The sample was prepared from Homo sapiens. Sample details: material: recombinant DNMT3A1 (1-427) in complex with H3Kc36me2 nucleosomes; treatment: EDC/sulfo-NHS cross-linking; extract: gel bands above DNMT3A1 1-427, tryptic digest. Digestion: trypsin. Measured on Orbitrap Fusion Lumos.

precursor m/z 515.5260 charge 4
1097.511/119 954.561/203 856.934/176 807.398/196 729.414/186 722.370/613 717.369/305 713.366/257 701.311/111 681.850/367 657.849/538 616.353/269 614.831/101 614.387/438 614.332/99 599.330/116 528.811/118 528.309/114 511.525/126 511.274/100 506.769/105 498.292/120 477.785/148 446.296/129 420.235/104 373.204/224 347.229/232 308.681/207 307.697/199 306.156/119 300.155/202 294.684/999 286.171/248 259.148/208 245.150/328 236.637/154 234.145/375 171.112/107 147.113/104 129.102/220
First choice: [+57.0215]-KHPPVESGDTPKDPAVISK (toss-up) or KH[+57.0215]PPVESGDTPKDPAVISK (long shot) or K[+57.0215]HPPVESGDTPKDPAVISK (long shot)
Same sequence; the site is what is uncertain.
Neutral mass: 2058.075 Da
Ion assignments (best match): 147.113 [y(1)+] | 234.145 [y(2)+] | 347.229 [y(3)+] | 446.296 [y(4)+] | 614.387 [y(6)+] | 307.697 [y(6)++] | 729.414 [y(7)+] | 954.561 [y(9)+] | 477.785 [y(9)++] | 528.309 [y(10)++] | 614.332 [y(12)++] | 657.849 [y(13)++] | 722.370 [y(14)++] | 420.235 [b(3)+] | 259.148 [b(4)++] | 616.353 [b(5)+] | 308.681 [b(5)++] | 373.204 [b(6)++] | 807.398 [b(15)++] | 856.934 [b(16)++] | 129.102 [y(1)-H2O+] | 713.366 [y(14)-H2O++] | 306.156 [b(2)-NH3+] | 599.330 [b(5)-NH3+] | 511.274 [p-NH3++++] | 171.112 [internal AV] | 511.525 [p-NH3++++ isotope] | 528.811 [y(10)++ isotope] | 614.831 [y(12)++ isotope]